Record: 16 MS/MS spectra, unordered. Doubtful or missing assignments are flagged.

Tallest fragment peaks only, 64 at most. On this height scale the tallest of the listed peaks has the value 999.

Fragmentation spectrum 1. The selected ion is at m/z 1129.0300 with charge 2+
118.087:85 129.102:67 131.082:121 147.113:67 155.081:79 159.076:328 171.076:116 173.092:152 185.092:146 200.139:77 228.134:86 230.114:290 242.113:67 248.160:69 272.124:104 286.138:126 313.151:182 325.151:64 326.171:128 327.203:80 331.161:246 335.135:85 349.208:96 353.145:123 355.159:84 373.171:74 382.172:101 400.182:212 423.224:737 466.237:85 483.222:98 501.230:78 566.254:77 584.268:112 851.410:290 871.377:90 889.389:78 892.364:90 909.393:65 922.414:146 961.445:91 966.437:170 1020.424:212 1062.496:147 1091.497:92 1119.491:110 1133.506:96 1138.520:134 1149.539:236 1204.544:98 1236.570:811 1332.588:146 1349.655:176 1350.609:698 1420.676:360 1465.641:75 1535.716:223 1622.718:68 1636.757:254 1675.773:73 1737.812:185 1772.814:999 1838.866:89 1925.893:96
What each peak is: 1236.570 = y11, 159.076 = b2, 230.114 = b3, 1636.757 = y15, 331.161 = b4, 1149.539 = y10, 1535.716 = y14, 400.182 = b5-H2O, 1737.812 = y16, 313.151 = b4-H2O, 1349.655 = y12, 1062.496 = y9, 131.082 = a2, 1925.893 = y18, 1838.866 = y17, 118.087 = y1, 327.203 = y3-H2O, 889.389 = b10-H2O, 501.230 = b6-H2O
Sequence: SAATSTTTDAISSTRDDTEQVV with an M+1 precursor 99%

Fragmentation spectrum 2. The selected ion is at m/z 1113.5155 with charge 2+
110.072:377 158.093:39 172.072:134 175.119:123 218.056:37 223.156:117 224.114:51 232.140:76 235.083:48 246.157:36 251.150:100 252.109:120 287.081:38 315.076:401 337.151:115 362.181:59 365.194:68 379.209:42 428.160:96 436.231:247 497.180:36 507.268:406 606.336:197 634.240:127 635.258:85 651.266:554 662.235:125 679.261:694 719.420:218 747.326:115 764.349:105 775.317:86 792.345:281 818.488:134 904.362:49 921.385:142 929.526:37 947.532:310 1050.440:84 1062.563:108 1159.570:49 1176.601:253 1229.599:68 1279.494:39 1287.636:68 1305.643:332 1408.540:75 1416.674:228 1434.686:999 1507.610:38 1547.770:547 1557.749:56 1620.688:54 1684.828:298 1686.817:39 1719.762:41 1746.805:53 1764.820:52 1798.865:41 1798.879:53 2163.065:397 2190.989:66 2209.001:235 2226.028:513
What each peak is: 1434.686 = y13, 679.261 = b6, 651.266 = a6, 1547.770 = y14, 2226.028 = parent, 507.268 = y5, 315.076 = b3, 110.072 = immonium H, 1305.643 = y12, 947.532 = y9, 1684.828 = y15, 792.345 = b7, 1176.601 = y11, 436.231 = y4, 1416.674 = y13-H2O, 719.420 = y7, 606.336 = y6, 921.385 = b8, 818.488 = y8, 662.235 = b6-NH3, 175.119 = y1, 252.109 = internal-NH, 223.156 = internal-HI-CO, 1062.563 = y10, 764.349 = a7, 251.150 = internal-HI, 428.160 = b4, 775.317 = b7-NH3, 1050.440 = b9, 232.140 = y2, 1408.540 = b12, 365.194 = internal-LNH, 1287.636 = y12-H2O, 362.181 = y3-NH3, 1620.688 = b14, 224.114 = internal-NH-CO, 1159.570 = y11-NH3, 904.362 = b8-NH3, 379.209 = y3, 1719.762 = b15, 1798.865 = y16, 158.093 = y1-NH3, 1279.494 = b11, 1507.610 = b13, 287.081 = a3, 929.526 = y9-H2O
Sequence: D[Dehydrated]GC[Carbamidomethyl]LNHIEENDEVLVAGFGR 90%

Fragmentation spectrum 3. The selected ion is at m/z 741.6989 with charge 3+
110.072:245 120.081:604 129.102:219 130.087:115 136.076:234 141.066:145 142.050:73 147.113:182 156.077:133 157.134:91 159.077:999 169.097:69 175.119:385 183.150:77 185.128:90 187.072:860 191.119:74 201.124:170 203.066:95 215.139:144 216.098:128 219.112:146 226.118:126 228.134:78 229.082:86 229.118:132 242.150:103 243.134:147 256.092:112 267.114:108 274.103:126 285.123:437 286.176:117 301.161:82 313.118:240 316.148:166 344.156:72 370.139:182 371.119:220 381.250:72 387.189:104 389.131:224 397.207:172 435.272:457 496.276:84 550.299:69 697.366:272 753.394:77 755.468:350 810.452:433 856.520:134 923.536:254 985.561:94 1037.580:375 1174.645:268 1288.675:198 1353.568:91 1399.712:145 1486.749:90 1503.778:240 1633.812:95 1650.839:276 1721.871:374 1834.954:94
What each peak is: 159.077 = a2, 187.072 = b2, 120.081 = immonium F, 435.272 = y3, 810.452 = y6, 175.119 = y1, 1037.580 = y8, 1721.871 = y14, 1650.839 = y13, 697.366 = y5, 1174.645 = y9, 923.536 = y7, 110.072 = immonium H, 1503.778 = y12, 389.131 = b4, 371.119 = b4-H2O, 1288.675 = y10, 201.124 = internal-DL-CO, 316.148 = internal-SDL, 219.112 = internal-AF, 1399.712 = y11-NH3, 229.118 = internal-DL, 216.098 = internal-SQ, 274.103 = b3, 256.092 = b3-H2O, 387.189 = internal-ASDL, 1633.812 = y13-NH3, 203.066 = internal-SD, 1834.954 = y15, 157.134 = internal-LA-CO, 185.128 = internal-LA, 1486.749 = y12-NH3, 228.134 = internal-NI, 191.119 = internal-AF-CO, 550.299 = y4
Sequence: N[Deamidated]ASDLAFSQNHNILFDFIR 95%

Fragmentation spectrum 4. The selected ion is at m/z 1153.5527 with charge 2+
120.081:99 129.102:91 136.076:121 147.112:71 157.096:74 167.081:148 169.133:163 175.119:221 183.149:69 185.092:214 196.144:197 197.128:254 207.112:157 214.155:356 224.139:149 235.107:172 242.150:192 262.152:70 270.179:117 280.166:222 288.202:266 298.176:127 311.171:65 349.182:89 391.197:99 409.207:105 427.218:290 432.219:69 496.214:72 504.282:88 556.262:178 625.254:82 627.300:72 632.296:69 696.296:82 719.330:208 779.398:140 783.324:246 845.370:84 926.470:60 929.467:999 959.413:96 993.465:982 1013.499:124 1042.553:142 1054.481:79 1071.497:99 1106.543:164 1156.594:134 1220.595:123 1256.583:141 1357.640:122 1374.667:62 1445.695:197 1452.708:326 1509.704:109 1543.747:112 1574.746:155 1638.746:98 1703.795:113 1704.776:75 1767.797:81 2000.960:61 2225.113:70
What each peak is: 929.467 = y9-CH4SO, 993.465 = y9, 214.155 = a2, 427.218 = internal-PSIE, 783.324 = y7, 280.166 = internal-LPS-H2O, 175.119 = y1, 719.330 = y7-CH4SO, 1445.695 = y13-CH4SO, 242.150 = b2, 556.262 = internal-PSIEE, 1106.543 = y10, 1574.746 = y14-CH4SO, 224.139 = b2-H2O, 1042.553 = y10-CH4SO, 779.398 = b7-H2O, 1156.594 = y11-CH4SO, 298.176 = internal-LPS, 1220.595 = y11, 1703.795 = y15-CH4SO, 1509.704 = y13, 409.207 = b4-NH3, 1638.746 = y14, 349.182 = y3, 625.254 = y5, 696.296 = y6, 1767.797 = y15, 496.214 = y4, 627.300 = internal-PSIEEA, 262.152 = y2, 632.296 = y6-CH4SO, 432.219 = y4-CH4SO, 1374.667 = y12-CH4SO, 2000.960 = y18-CH4SO
Sequence: QLPSIEEAW[Dioxidation]NLPISAEM[Oxidation]SSR 85%

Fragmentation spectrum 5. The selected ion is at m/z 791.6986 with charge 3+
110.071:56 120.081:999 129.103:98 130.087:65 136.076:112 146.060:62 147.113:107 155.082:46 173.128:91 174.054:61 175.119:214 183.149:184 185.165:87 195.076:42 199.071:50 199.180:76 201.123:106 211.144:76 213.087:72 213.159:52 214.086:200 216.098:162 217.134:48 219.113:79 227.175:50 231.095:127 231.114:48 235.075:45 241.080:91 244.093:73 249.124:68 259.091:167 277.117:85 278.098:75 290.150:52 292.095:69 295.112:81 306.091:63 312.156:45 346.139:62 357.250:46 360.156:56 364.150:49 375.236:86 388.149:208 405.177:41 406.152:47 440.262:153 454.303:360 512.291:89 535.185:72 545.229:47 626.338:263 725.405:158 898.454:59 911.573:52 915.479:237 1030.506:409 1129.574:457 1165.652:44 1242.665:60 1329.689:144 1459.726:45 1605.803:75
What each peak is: 120.081 = immonium F, 1129.574 = y9, 1030.506 = y8, 626.338 = y5, 915.479 = y7, 175.119 = y1, 388.149 = b3-H2O, 259.091 = b2, 216.098 = internal-SQ, 725.405 = y6, 1329.689 = y11, 231.095 = a2, 201.123 = internal-SI, 241.080 = b2-H2O, 173.128 = internal-SI-CO, 512.291 = y4, 185.165 = internal-IV-CO, 375.236 = y3, 277.117 = internal-EF, 295.112 = internal-FM[Oxidation], 1605.803 = y13, 535.185 = b4-H2O, 249.124 = internal-EF-CO, 346.139 = internal-FES-H2O, 1242.665 = y10, 898.454 = y7-NH3, 110.071 = immonium H, 290.150 = internal-W[Trp->Kynurenin]V, 213.159 = internal-IV, 364.150 = internal-FES, 235.075 = internal-M[Oxidation]S, 405.177 = internal-QFE
Sequence: EEFM[Oxidation]SQFESIVDW[Trp->Kynurenin]VNHTVR 90%

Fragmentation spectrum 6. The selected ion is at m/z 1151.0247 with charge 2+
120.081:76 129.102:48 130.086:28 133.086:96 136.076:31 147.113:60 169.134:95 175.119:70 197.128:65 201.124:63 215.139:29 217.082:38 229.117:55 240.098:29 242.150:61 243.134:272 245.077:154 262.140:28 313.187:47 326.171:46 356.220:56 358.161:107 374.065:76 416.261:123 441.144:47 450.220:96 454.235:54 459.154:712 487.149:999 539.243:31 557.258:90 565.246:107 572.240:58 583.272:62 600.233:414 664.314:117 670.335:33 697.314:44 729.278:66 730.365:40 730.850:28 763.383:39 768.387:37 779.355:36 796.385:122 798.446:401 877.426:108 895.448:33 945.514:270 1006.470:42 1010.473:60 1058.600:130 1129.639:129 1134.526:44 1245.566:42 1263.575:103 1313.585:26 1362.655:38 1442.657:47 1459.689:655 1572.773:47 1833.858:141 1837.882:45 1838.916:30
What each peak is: 487.149 = b4, 459.154 = a4, 1459.689 = y13, 600.233 = b5, 243.134 = internal-IE, 664.314 = y6, 877.426 = y8, 565.246 = y5, 1263.575 = y11, 450.220 = y4, 169.134 = internal-PV-CO, 374.065 = b3, 729.278 = b6, 197.128 = internal-PV, 201.124 = internal-DI-CO, 583.272 = internal-PVEQE, 147.113 = y1, 572.240 = a5, 356.220 = internal-IIE, 229.117 = internal-DI, 129.102 = y1-H2O, 313.187 = internal-NVV, 1572.773 = y14, 1442.657 = y13-NH3, 326.171 = internal-PVE, 1134.526 = y10, 697.314 = internal-PVEQEN, 1006.470 = y9, 1245.566 = y11-H2O, 763.383 = y7, 217.082 = internal-TD, 215.139 = internal-IE-CO, 262.140 = y2, 130.086 = y1-NH3
Sequence: C[Pyro-carbamidomethyl]DDIIELPVEQENVVDSTDK 70%

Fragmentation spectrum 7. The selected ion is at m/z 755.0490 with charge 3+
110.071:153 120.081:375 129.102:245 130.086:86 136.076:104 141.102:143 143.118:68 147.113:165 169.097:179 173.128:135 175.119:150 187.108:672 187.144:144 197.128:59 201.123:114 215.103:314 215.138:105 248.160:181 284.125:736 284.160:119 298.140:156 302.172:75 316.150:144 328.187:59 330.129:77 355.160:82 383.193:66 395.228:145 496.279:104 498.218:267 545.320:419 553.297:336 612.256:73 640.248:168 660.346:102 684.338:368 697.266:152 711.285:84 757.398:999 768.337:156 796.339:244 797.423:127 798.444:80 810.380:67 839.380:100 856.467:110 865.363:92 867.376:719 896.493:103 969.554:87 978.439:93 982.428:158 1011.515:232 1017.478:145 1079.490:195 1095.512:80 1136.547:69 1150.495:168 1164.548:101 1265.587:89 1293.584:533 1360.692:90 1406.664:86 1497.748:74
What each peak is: 757.398 = y6, 284.125 = internal-PDA, 187.108 = a2, 1293.584 = b11, 545.320 = y4, 120.081 = immonium F, 215.103 = b2, 298.140 = b3-H2O, 110.071 = immonium H, 175.119 = y1, 1017.478 = b9, 316.150 = b3, 856.467 = y7, 660.346 = y5, 1164.548 = b10, 1360.692 = y11, 1265.587 = a11, 969.554 = y8, 1406.664 = b12, 1497.748 = y12, 1136.547 = a10, 383.193 = internal-VPDA
Sequence: DVTLAQHHDFELVPDALWR with an M+1 precursor 99%

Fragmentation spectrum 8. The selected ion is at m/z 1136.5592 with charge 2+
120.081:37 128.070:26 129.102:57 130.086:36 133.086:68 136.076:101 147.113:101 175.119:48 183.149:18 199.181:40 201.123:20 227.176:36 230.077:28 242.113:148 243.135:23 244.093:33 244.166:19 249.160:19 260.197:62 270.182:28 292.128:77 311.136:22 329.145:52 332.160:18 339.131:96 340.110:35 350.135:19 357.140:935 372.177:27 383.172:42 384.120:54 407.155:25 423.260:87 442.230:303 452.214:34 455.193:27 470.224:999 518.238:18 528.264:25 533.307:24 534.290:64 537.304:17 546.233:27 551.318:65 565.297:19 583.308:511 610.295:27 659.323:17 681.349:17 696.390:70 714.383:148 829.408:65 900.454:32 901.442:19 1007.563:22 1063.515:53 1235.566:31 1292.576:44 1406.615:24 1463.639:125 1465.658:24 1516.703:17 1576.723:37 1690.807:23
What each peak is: 470.224 = b4, 357.140 = b3, 583.308 = b5, 442.230 = a4, 242.113 = b2, 714.383 = y5, 1463.639 = y13, 147.113 = y1, 136.076 = immonium Y, 339.131 = b3-H2O, 423.260 = y3, 292.128 = internal-YQ, 696.390 = b6, 551.318 = y4, 829.408 = y6, 534.290 = y4-NH3, 260.197 = y2, 129.102 = y1-H2O, 1063.515 = y8, 329.145 = a3, 1292.576 = y11, 199.181 = internal-LI-CO, 1576.723 = y14, 227.176 = internal-LI, 130.086 = y1-NH3, 340.110 = b3-NH3, 452.214 = b4-H2O, 900.454 = y7, 1235.566 = y10, 230.077 = internal-ND, 455.193 = internal-YQY, 128.070 = b1, 407.155 = internal-DYQ, 533.307 = y4-H2O, 1406.615 = y12, 350.135 = internal-DYA, 565.297 = b5-H2O
Sequence: [Formyl]-VNDLILLGNGGDYADYQYLK 90%

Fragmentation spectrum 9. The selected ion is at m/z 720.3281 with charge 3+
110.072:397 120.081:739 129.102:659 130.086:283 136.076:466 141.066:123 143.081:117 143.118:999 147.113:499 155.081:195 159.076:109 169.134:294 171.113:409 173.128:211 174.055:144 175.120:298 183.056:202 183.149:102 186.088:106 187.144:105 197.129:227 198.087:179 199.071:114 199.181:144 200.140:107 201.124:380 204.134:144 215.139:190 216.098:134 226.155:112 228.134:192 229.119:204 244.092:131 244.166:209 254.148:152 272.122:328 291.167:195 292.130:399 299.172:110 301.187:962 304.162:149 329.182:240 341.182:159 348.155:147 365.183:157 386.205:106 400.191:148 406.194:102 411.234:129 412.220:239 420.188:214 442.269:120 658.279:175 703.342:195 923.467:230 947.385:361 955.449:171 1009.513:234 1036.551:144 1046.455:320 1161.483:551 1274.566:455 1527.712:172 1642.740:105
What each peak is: 143.118 = a2, 129.102 = y1-H2O, 1161.483 = y10, 147.113 = y1, 1274.566 = y11, 171.113 = b2, 110.072 = immonium H, 947.385 = y8, 1046.455 = y9, 130.086 = y1-NH3, 291.167 = y3, 658.279 = y6, 1527.712 = y14, 254.148 = internal-GPV, 299.172 = b3, 386.205 = b4, 1642.740 = y15, 406.194 = y4
Sequence: AVQSMDGPVLDVAW[Dioxidation]HDDGSK 85%

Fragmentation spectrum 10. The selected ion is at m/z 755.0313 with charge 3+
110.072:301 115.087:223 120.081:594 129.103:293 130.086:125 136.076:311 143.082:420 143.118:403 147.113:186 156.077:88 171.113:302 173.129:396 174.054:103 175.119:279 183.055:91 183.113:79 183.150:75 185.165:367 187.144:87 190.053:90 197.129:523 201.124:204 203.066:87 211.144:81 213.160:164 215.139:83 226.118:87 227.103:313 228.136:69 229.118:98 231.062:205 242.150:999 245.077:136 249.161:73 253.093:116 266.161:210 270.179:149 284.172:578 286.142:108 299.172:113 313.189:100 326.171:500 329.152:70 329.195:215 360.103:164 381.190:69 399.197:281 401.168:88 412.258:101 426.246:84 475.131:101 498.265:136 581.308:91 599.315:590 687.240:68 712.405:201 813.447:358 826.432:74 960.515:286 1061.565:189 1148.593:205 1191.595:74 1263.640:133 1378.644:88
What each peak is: 242.150 = b3, 120.081 = immonium F, 599.315 = y5, 284.172 = y2, 197.129 = internal-TI-H2O, 143.082 = b2, 143.118 = internal-AV-CO, 173.129 = internal-TV-CO, 185.165 = internal-VI-CO, 813.447 = y7, 171.113 = internal-AV, 110.072 = immonium H, 129.103 = y1-H2O, 960.515 = y8, 399.197 = y3, 115.087 = a2, 266.161 = y2-H2O, 231.062 = internal-DD, 1148.593 = y10, 201.124 = internal-TV, 712.405 = y6, 1061.565 = y9, 147.113 = y1, 360.103 = internal-DDE, 213.160 = internal-VI, 270.179 = internal-VIG, 498.265 = y4, 245.077 = internal-DE, 130.086 = y1-NH3, 253.093 = internal-DH, 286.142 = internal-GID, 412.258 = b5, 475.131 = internal-DDED, 229.118 = internal-ID, 581.308 = y5-H2O, 1378.644 = y12, 401.168 = internal-GIDD, 203.066 = internal-DS, 187.144 = internal-TI-CO, 215.139 = internal-TI, 183.113 = internal-TV-H2O, 381.190 = y3-H2O
Sequence: AAVIGIDDEDDSTFTITVDHK with an M+1 precursor 99%

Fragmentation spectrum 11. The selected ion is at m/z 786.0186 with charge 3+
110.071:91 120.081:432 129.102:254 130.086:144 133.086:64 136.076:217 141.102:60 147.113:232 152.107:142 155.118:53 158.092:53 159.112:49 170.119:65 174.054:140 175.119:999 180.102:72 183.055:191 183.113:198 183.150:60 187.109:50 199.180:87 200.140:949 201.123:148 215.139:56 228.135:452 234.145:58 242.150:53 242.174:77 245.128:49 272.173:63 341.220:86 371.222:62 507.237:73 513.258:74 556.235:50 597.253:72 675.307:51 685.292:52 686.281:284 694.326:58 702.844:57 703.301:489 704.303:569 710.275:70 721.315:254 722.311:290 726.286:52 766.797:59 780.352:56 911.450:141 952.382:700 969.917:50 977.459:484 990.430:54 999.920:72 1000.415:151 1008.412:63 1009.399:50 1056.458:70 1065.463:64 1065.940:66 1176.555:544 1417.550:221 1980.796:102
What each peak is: 175.119 = y1, 200.140 = a2, 952.382 = y7, 1176.555 = b10, 977.459 = b8, 228.135 = b2, 120.081 = immonium F, 1000.415 = y16-NH3 2+ M+1, 341.220 = b3, 597.253 = y4, 999.920 = y16-NH3 2+, 1056.458 = y17-NH3 2+, 1008.412 = y16 2+, 766.797 = y12 2+, 780.352 = parent-NH3 3+, 158.092 = y1-NH3, 242.150 = internal-IQ, 726.286 = y5
Sequence: NLIQELIDAQVEPEEFC[Carbamidomethyl]DR, carrying a calcium ion in place of two protons (+37.947 Da) at an undetermined site 90%

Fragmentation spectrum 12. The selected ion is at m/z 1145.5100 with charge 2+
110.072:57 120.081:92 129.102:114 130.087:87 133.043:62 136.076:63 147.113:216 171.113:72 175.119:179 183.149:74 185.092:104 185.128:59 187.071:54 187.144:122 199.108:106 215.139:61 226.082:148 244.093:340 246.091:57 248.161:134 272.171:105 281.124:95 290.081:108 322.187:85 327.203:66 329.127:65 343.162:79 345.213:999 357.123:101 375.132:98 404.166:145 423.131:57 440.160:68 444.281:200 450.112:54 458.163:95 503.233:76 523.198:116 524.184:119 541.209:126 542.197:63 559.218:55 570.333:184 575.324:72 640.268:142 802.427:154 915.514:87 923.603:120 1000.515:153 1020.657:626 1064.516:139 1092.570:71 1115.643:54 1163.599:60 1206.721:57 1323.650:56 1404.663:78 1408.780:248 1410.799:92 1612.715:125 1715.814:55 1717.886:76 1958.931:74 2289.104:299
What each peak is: 345.213 = y3, 244.093 = b2, 147.113 = y1, 444.281 = y4, 226.082 = b2-H2O, 248.161 = y2, 1612.715 = y14, 129.102 = y1-H2O, 357.123 = b3-H2O, 375.132 = b3, 120.081 = immonium F, 130.087 = y1-NH3, 575.324 = y5, 1092.570 = y10, 327.203 = y3-H2O, 133.043 = immonium C(cam), 1323.650 = y12, 559.218 = b5-H2O, 450.112 = internal-C[Carbamidomethyl]EC[Carbamidomethyl]
Sequence: ENMTTVC[Carbamidomethyl]EC[Carbamidomethyl]AGEFALMVPTK with an M+2 precursor 99%

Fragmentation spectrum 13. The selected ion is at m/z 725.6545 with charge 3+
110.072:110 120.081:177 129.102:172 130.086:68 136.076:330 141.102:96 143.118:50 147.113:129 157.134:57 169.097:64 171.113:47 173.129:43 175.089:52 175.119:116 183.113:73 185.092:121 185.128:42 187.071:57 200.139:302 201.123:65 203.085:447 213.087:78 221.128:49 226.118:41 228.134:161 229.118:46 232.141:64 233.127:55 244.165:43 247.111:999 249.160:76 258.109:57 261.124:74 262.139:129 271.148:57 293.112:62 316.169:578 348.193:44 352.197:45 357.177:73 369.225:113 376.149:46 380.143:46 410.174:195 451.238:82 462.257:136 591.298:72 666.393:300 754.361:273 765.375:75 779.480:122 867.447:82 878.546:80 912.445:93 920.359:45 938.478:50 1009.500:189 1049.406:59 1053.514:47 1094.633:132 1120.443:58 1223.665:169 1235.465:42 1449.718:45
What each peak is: 136.076 = immonium Y, 754.361 = y6, 129.102 = y1-H2O, 462.257 = y4, 147.113 = y1, 262.139 = y2, 185.092 = a2, 867.447 = y7, 213.087 = b2, 591.298 = y5, 130.086 = y1-NH3, 1049.406 = b9, 1120.443 = b10, 258.109 = internal-ADA, 938.478 = y8, 1053.514 = y9, 376.149 = b3, 380.143 = internal-YES, 920.359 = b8, 348.193 = internal-AIY, 1235.465 = b11
Sequence: DPYDKDDAEADAIYESIDK with an M+2 precursor 99%

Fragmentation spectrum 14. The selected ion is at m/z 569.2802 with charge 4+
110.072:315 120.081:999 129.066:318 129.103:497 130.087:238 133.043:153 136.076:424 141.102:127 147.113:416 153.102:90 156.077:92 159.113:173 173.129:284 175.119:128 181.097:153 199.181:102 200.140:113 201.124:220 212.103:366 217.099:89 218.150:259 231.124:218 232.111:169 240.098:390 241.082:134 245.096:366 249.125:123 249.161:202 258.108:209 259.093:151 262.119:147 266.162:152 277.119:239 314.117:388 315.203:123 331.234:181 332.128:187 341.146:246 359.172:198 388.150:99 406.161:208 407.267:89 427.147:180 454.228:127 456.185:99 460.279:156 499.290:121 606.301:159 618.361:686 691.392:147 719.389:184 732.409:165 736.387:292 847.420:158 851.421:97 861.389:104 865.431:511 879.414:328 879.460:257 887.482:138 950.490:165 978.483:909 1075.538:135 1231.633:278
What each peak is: 120.081 = immonium F, 978.483 = b8, 865.431 = y7, 129.103 = y1-H2O, 147.113 = y1, 314.117 = internal-PM[Oxidation]S-H2O, 879.414 = b7, 110.072 = immonium H, 736.387 = y6, 218.150 = y2, 341.146 = internal-PNE, 130.087 = y1-NH3, 201.124 = y2-NH3, 406.161 = internal-EFE, 332.128 = internal-PM[Oxidation]S, 719.389 = b6, 331.234 = y3, 950.490 = a8, 606.301 = b5, 847.420 = y7-H2O, 460.279 = y4, 133.043 = immonium C(cam), 266.162 = b2, 691.392 = a6, 1075.538 = b9, 454.228 = internal-PNEI, 200.140 = y2-H2O, 388.150 = internal-EFE-H2O, 851.421 = a7
Sequence: KHPNEIC[Carbamidomethyl]VPM[Oxidation]SVEFEELAK with an M+1 precursor 50%; or KHPNEIC[Carbamidomethyl]VPM[Oxidation]SVEFEEIAK with an M+1 precursor 50%
The sequence fits with Ile and with Leu.

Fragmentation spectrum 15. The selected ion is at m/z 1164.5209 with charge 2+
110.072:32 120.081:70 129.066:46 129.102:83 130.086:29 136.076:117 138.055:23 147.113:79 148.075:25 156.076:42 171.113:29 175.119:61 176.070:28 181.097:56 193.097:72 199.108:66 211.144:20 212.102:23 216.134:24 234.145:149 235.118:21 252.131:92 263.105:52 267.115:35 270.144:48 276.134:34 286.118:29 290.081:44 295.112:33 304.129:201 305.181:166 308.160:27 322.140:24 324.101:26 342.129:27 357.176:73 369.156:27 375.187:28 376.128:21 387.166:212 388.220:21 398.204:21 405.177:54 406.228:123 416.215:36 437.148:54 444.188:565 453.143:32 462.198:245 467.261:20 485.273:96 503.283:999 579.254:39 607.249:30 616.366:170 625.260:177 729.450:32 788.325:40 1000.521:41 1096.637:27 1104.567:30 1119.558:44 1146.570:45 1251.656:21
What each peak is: 503.283 = y5, 444.188 = b4-H2O, 462.198 = b4, 387.166 = b3-H2O, 304.129 = b2, 625.260 = b5, 616.366 = y6, 305.181 = y3, 234.145 = y2, 406.228 = y4, 136.076 = immonium Y, 485.273 = y5-H2O, 129.102 = y1-H2O, 147.113 = y1, 357.176 = internal-PTAS, 120.081 = immonium F, 199.108 = internal-PT, 181.097 = internal-PT-H2O, 437.148 = internal-C[Carbamidomethyl]EF, 405.177 = b3, 270.144 = internal-PTA, 290.081 = internal-C[Carbamidomethyl]E, 788.325 = b6, 276.134 = a2, 453.143 = internal-YC[Carbamidomethyl]E, 729.450 = y7, 1104.567 = y10, 607.249 = b5-H2O, 171.113 = internal-PT-CO, 130.086 = y1-NH3, 286.118 = b2-H2O, 176.070 = b1, 324.101 = internal-YC[Carbamidomethyl], 148.075 = a1, 322.140 = internal-TGY, 216.134 = y2-H2O, 388.220 = y4-H2O, 376.128 = internal-C[Carbamidomethyl]NT, 211.144 = internal-LP
Sequence: [Formyl]-FQTGYYC[Carbamidomethyl]EFC[Carbamidomethyl]NTLLPTASK 90%

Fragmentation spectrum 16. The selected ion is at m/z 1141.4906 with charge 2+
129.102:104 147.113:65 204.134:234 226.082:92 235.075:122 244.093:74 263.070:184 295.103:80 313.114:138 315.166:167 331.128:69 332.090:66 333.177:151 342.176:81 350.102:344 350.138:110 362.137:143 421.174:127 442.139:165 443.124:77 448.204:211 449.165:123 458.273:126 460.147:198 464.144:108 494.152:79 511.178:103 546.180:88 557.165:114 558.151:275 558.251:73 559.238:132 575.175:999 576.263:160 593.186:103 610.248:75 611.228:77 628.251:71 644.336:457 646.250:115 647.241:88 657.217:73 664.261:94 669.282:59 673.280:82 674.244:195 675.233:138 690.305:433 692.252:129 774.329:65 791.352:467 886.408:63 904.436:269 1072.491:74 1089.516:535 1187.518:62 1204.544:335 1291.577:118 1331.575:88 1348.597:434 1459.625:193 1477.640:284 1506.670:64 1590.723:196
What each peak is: 575.175 = b5-H2O, 1089.516 = y10, 791.352 = y7, 1348.597 = y13, 690.305 = y6, 350.102 = internal-SM[Oxidation]D, 1204.544 = y11, 1477.640 = y14, 904.436 = y8, 204.134 = y2, 448.204 = y4, 460.147 = b4-H2O, 1590.723 = y15, 674.244 = b6-H2O, 1459.625 = y14-H2O, 263.070 = internal-M[Oxidation]D, 315.166 = y3-H2O, 576.263 = y5, 333.177 = y3, 362.137 = internal-M[Oxidation]DV, 313.114 = b3-H2O, 675.233 = b6-NH3, 559.238 = y5-NH3, 692.252 = b6, 235.075 = internal-SM[Oxidation], 1291.577 = y12, 464.144 = internal-NSM[Oxidation]D, 129.102 = y1-H2O, 593.186 = b5, 664.261 = a6, 226.082 = b2-H2O, 1331.575 = y13-NH3, 673.280 = y6-NH3, 1072.491 = y10-NH3, 244.093 = b2, 558.251 = y5-H2O, 331.128 = b3, 332.090 = internal-SM[Oxidation]D-H2O, 774.329 = y7-NH3, 147.113 = y1, 1187.518 = y11-NH3
Sequence: ENSM[Oxidation]DVIEGSN[Deamidated]GQLTNQDEGK 99%

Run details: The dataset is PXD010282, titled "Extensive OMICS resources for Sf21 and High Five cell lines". Species in the dataset: Spodoptera frugiperda and Trichoplusia ni. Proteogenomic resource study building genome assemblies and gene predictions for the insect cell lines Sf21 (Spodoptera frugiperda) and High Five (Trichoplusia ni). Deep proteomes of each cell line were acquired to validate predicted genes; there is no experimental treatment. Enzyme used for proteolysis: trypsin. These are deconvoluted peaks, so an ion of higher charge, the precursor included, can appear at its 1+ m/z.